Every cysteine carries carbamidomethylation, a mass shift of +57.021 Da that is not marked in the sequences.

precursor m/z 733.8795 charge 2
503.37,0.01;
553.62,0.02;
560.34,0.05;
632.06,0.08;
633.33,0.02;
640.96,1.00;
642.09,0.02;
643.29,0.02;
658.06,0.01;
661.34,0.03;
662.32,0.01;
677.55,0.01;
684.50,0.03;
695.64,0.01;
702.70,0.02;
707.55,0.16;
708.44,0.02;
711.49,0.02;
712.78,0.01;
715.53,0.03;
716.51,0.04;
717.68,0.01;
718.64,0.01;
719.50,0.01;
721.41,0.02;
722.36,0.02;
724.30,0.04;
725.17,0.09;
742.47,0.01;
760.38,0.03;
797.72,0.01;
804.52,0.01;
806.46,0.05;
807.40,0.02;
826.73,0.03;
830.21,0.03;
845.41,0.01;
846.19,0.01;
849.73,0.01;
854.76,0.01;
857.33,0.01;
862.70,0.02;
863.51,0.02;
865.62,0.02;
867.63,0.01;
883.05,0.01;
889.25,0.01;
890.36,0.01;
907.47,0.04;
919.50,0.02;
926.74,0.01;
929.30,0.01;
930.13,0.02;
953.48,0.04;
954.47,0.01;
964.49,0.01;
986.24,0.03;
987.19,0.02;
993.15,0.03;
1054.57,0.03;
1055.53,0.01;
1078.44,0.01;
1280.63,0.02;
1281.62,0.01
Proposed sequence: VSPETFVFGNIEK
How sure: 0.99
Other possibilities: -
Modifications: none
Calculated monoisotopic mass: 1465.7453 Da
Mass error: -0.6 ppm
Bonds covered: 7 of 12
Residues the ladder does not order: P3-E4, G9-K13
Labelled peaks:
560.34,y5
632.06,y11-H2O++
640.96,y11++
661.34,b6
662.32,b6 isotope
684.50,y12++
707.55,y6
708.44,y6 isotope
725.17,precursor-H2O++
760.38,b7
806.46,y7
807.40,y7 isotope
907.47,b8
953.48,y8
954.47,y8 isotope
1054.57,y9
1055.53,y9 isotope

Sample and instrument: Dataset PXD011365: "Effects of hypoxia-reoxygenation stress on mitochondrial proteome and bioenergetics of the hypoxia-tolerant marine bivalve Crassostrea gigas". This one is from Magallana gigas. Experimental condition: material: gill mitochondria; extract: phosphoprotein-enriched mitochondrial proteins. enzyme=trypsin. Fragment masses are of low resolution, good to about 0.5 m/z.